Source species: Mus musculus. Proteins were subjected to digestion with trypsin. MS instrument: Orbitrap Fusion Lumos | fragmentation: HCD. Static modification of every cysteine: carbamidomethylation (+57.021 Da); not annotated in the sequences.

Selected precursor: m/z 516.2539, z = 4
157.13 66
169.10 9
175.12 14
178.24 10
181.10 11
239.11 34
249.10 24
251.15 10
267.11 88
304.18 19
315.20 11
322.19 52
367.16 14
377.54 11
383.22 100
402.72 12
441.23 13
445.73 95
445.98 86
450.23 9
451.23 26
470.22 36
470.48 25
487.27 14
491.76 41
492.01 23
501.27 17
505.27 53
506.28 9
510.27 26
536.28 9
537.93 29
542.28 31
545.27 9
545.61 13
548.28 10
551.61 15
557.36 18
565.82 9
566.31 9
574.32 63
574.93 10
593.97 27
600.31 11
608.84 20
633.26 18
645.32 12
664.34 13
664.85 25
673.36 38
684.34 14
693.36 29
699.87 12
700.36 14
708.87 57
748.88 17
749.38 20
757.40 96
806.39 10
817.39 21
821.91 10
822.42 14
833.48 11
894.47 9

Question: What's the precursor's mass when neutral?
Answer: (m/z − 1.00728) × 4 = 2060.986 Da.

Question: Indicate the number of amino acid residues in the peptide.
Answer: Length: 17 residues.

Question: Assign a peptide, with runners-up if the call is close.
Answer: AIHEPAES(ph)PREFFRPAK 99%

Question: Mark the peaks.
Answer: 157.13: a2, 169.10: PA internal, 239.11: HE-CO internal, 249.10: HE-H2O internal, 251.15: IH internal, 267.11: HE internal, 304.18: b3-H2O, 315.20: y3, 322.19: b3, 451.23: b4, 470.22: y15++++, 470.48: y15++++ M+1, 491.76: prec-H3PO4++++, 492.01: prec-H3PO4++++ M+1, 537.93: y13+++, 548.28: b5, 574.32: y9++, 608.84: y10-H3PO4++, 673.36: y11-H3PO4++, 708.87: y12-H3PO4++, 757.40: y13-H3PO4++, 806.39: y13++, 817.39: b8-H3PO4, 821.91: y14-H3PO4++, 822.42: y14-H3PO4++ M+1